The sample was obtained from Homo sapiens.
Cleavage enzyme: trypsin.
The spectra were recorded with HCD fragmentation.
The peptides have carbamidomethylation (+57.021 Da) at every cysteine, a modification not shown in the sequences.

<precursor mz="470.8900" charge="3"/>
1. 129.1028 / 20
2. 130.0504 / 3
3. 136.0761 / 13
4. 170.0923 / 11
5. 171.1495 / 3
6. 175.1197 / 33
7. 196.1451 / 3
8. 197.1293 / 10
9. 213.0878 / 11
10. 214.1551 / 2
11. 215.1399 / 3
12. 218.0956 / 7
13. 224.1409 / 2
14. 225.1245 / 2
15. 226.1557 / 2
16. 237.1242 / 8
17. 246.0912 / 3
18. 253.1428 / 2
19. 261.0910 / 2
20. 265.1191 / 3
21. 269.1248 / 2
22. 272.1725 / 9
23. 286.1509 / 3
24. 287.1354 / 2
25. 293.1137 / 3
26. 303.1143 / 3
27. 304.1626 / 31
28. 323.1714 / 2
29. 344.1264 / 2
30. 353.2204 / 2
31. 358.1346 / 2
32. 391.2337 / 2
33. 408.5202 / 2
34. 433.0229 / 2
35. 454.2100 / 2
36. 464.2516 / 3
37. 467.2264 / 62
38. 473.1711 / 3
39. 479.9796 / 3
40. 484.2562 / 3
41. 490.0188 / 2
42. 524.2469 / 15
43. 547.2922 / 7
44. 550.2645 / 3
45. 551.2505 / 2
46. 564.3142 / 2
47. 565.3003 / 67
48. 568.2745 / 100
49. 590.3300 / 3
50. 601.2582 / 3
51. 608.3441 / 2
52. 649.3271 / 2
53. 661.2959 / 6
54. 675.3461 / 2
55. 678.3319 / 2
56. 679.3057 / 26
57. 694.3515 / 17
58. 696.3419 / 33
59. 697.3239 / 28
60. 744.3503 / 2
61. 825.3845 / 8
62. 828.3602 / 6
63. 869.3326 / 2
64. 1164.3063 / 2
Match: Q(deam)IKPDMETYER
Confidence: 0.85
Could also be: QIKPDMETYER picked at isotope +1 (0.10)
The 1 Da shift has two readings: isotope or deamidation.
Monoisotopic mass: 1409.6497 Da
Error: -1.1 ppm
Intensity explained: 73%
Bonds covered: 6 of 10
Order not fixed by the main ion series: Q1-D5
Annotated peaks under the best match:
568.2745: y(4)
565.3003: b(5)-18
467.2264: y(3)
175.1197: y(1)
696.3419: b(6)-18
304.1626: y(2)
697.3239: y(5)
679.3057: y(5)-18
136.0761: imm(Y)
213.0878: internal-PD
825.3845: b(7)-18
237.1242: internal-TY-28
828.3602: y(6)
265.1191: internal-TY
215.1399: a(2)
293.1137: internal-YE
473.1711: internal-PDME
286.1509: y(2)-18
550.2645: y(4)-18
551.2505: y(4)-17
344.1264: internal-PDM
287.1354: y(2)-17
225.1245: b(2)-18
261.0910: internal-ME
353.2204: b(3)-18
226.1557: internal-KP